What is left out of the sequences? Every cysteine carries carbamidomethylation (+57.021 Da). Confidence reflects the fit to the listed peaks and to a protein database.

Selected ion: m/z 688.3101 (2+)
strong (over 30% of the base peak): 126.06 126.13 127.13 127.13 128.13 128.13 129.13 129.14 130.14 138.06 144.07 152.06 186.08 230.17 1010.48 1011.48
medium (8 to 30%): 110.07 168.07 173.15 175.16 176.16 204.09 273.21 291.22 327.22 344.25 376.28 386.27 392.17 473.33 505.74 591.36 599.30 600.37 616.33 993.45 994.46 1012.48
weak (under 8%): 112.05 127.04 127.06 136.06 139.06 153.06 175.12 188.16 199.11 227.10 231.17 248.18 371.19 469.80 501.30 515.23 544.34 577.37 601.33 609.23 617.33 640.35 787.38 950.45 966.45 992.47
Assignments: nothing assigned
Matches: not identified
Neutral mass: 1374.606 Da

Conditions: The specimen is from Mus musculus. Fragment m/z values are accurate only to about 0.5.